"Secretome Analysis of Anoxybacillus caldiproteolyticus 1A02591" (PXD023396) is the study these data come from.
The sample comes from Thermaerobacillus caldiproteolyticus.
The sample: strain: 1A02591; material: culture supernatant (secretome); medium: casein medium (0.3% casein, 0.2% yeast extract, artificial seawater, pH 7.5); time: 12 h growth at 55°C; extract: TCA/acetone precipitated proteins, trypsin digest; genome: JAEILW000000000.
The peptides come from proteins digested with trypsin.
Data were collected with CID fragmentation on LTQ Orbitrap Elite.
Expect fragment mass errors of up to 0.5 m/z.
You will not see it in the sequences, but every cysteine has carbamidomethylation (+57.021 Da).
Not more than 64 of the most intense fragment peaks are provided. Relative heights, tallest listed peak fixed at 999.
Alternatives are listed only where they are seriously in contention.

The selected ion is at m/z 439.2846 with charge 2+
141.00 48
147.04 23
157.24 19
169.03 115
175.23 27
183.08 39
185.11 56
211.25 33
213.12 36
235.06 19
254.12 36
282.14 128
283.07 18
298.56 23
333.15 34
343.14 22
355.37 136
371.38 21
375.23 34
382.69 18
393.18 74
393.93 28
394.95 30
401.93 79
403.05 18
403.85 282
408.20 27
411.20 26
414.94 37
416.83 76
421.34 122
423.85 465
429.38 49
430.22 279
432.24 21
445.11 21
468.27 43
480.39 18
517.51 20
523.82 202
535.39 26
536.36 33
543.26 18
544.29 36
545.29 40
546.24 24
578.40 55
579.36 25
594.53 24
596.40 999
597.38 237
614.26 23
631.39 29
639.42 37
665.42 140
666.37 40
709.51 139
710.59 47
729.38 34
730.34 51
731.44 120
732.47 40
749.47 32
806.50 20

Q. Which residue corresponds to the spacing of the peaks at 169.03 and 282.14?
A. The peaks are 113.11 apart, matching leucine or isoleucine (L/I) with residue mass 113.08.

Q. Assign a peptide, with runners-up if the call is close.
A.
* APIPRPVK	98%

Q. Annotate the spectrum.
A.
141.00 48 a2
147.04 23 y1
157.24 19 unassigned
169.03 115 b2
175.23 27 unassigned
183.08 39 unassigned
185.11 56 unassigned
211.25 33 unassigned
213.12 36 unassigned
235.06 19 unassigned
254.12 36 a3
282.14 128 b3
283.07 18 unassigned
298.56 23 unassigned
333.15 34 unassigned
343.14 22 y3
355.37 136 y6++
371.38 21 unassigned
375.23 34 unassigned
382.69 18 unassigned
393.18 74 unassigned
393.93 28 unassigned
394.95 30 unassigned
401.93 79 unassigned
403.05 18 unassigned
403.85 282 y7++
408.20 27 unassigned
411.20 26 unassigned
414.94 37 unassigned
416.83 76 unassigned
421.34 122 unassigned
423.85 465 unassigned
429.38 49 unassigned
430.22 279 parent-H2O++
432.24 21 unassigned
445.11 21 unassigned
468.27 43 unassigned
480.39 18 unassigned
517.51 20 unassigned
523.82 202 unassigned
535.39 26 b5
536.36 33 unassigned
543.26 18 unassigned
544.29 36 unassigned
545.29 40 unassigned
546.24 24 unassigned
578.40 55 y5-H2O
579.36 25 unassigned
594.53 24 unassigned
596.40 999 y5
597.38 237 y5 isotope
614.26 23 unassigned
631.39 29 unassigned
639.42 37 unassigned
665.42 140 unassigned
666.37 40 unassigned
709.51 139 y6
710.59 47 y6 isotope
729.38 34 unassigned
730.34 51 unassigned
731.44 120 b7
732.47 40 b7 isotope
749.47 32 unassigned
806.50 20 unassigned

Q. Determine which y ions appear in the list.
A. y1, y3, y5, y6 and y7.

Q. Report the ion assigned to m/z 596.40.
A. Identity of m/z 596.40: y5 - the last 5 residues (PRPVK), charge 1+.

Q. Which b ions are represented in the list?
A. b2, b3, b5 and b7.

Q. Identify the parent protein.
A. 2-keto-4-pentenoate hydratase/2-oxohepta-3-ene-1,7-dioic acid hydratase in catechol pathway (HNR31_001631, A0A7V9Z6K0), residues 83 to 90.